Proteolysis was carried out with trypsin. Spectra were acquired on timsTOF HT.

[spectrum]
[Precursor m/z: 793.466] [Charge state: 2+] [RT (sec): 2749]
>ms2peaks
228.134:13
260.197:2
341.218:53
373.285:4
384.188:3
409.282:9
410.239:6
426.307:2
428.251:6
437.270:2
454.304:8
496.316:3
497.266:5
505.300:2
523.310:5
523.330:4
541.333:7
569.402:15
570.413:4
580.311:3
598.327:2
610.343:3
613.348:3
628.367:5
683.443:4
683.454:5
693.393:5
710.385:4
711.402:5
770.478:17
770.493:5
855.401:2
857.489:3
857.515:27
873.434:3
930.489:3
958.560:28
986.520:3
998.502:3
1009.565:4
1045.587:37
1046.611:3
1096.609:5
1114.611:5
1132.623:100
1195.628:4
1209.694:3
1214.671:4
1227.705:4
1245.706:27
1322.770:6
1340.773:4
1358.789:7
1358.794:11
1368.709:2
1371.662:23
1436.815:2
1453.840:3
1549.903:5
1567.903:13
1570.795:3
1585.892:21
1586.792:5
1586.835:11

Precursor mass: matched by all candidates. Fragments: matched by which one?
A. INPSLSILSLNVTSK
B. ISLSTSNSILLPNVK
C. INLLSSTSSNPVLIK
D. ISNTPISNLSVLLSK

INLLSSTSSNPVLIK, candidate C. Compare the matched b and y ions: 2 for A, 2 for B, 16 for C and 2 for D.

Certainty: secure, 99%
Annotated peaks:
ion	m/z
y2+ +IK	260.197
y3+ +L	373.285
y5+ +PV	569.402
y6+ +N	683.443
y7+ +S	770.478
y8+ +S	857.515
y9+ +T	958.560
y10+ +S	1045.587
y11+ +S	1132.623
y12+ +L	1245.706
y13+ +L	1358.789
b2+ +IN	228.134
b3+ +L	341.218
b4+ +L	454.304
b5+ +S	541.333
b6+ +S	628.367
y11-H2O+	1114.611
y12-H2O+	1227.705
y13-H2O+	1340.773
b5-H2O+	523.330
b7-H2O+	711.402
b12-H2O+	1195.628
a4+	426.307
NLLS internal	428.251